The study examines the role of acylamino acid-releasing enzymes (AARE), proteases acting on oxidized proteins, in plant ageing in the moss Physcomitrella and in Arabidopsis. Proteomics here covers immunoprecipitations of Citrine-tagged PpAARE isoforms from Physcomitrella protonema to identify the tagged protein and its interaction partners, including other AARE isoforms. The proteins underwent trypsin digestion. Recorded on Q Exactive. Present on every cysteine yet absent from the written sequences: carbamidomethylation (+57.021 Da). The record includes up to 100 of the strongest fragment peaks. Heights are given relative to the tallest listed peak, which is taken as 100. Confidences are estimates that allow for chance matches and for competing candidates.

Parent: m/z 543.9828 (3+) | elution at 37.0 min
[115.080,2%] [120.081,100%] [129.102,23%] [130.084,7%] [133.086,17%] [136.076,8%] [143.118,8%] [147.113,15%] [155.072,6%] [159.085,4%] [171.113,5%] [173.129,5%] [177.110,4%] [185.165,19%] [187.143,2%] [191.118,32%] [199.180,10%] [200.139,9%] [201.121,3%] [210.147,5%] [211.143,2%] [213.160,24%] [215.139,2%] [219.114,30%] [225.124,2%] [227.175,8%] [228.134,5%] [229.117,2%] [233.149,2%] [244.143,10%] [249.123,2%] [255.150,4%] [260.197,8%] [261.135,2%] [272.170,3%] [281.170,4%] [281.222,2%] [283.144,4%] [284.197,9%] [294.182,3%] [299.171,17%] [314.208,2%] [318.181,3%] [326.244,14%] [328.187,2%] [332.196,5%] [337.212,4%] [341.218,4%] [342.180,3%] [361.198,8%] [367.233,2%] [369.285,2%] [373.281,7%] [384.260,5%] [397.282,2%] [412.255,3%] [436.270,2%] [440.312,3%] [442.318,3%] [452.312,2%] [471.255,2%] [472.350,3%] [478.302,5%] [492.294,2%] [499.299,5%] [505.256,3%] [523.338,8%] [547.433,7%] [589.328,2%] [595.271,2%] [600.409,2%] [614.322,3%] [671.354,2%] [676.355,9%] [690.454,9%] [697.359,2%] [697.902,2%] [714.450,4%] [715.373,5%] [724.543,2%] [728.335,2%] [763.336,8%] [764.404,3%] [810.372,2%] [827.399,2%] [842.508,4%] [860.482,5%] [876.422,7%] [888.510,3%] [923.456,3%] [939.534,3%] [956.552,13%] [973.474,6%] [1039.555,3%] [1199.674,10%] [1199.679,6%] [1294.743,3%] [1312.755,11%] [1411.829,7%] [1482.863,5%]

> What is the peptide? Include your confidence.
FAVLDKNQNQVLIK
Confidence: 0.99
Runners-up: -

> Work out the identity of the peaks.
120.081 = imm. F, 129.102 = y1-H2O, 130.084 = y1-NH3, 147.113 = y1, 187.143 = y3^2, 191.118 = a2, 219.114 = b2, 260.197 = y2, 284.197 = int AVL, 318.181 = b3, 326.244 = int VLI, 328.187 = int VLD, 341.218 = int QVL, 342.180 = int NQV, 373.281 = y3, 471.255 = int LDKN, 472.350 = y4, 600.409 = y5, 697.902 = y12-NH3^2, 714.450 = y6, 842.508 = y7, 939.534 = y8-NH3, 956.552 = y8, 1199.674 = y10, 1294.743 = y11-H2O, 1312.755 = y11, 1411.829 = y12, 1482.863 = y13

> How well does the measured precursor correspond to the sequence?
The computed m/z is 543.9823; the error is therefore +1.0 ppm.

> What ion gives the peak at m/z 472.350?
The signal at m/z 472.350 corresponds to y4, namely the last 4 residues (VLIK), charge 1+.

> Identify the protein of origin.
Coatomer subunit alpha (LOC112279039, A0A2K1L2U3, Physcomitrium patens), residues 426 to 439 (shared; other genes: 1).